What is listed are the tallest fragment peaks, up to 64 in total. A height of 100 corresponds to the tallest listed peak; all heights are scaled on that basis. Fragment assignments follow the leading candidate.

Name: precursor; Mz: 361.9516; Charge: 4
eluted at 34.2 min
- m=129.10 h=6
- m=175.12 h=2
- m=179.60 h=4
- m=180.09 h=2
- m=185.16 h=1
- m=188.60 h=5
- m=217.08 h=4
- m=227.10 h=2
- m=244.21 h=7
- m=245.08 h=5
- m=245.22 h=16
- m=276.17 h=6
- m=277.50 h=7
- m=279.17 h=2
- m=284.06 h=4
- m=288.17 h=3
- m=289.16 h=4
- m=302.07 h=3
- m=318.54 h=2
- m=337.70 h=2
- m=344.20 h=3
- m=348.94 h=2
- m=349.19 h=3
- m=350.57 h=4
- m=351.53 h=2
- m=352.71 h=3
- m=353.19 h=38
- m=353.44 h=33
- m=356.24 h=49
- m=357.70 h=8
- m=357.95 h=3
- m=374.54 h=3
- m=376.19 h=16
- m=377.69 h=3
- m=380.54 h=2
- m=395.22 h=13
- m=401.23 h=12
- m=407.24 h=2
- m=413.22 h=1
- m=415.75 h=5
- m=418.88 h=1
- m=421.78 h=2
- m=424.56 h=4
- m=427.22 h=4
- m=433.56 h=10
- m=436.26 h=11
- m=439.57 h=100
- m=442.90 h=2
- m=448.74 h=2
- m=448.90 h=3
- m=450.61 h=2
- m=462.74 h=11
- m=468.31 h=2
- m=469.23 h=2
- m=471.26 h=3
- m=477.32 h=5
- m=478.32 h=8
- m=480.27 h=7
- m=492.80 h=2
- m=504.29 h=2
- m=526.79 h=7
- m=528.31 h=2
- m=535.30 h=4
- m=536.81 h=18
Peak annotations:
175.12 → y1
289.16 → y2
376.19 → y3
188.60 → y3²⁺
504.29 → y4
288.17 → y5²⁺
337.70 → y6²⁺
415.75 → y7²⁺
277.50 → y7³⁺
480.27 → y8²⁺
536.81 → y9²⁺
401.23 → y10³⁺
439.57 → y11³⁺
471.26 → b8²⁺
535.30 → b9²⁺
179.60 → y3-H2O²⁺
180.09 → y3-NH3²⁺
227.10 → b2-NH3
469.23 → b4-NH3
377.69 → b6-NH3²⁺
427.22 → b7-NH3²⁺
462.74 → b8-NH3²⁺
526.79 → b9-NH3²⁺
357.70 → parent-NH3⁴⁺
217.08 → internal-DE-CO
245.08 → internal-DE
357.95 → parent-NH3⁴⁺ 13C
Peptide call: KDELERVAKSNR 0.99
Modified residues: none
Chemical formula: C59H105N21O21
Calculated monoisotopic mass: 1443.7794 Da
Error: -1.4 ppm
Matched intensity: 49%
Backbone bonds with an ion: 11 of 11
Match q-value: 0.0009
Protein's organism: Homo sapiens
Stretches of unproven order: none

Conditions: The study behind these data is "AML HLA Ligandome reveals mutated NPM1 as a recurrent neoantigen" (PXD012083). Material from Homo sapiens was analysed. Sample conditions: material: peripheral blood mononuclear cells; clinical group: acute myeloid leukemia; extract: HLA-bound peptides (immunoprecipitation). The peptides under study were measured in the absence of a protease digestion step. Fragmentation method: CID.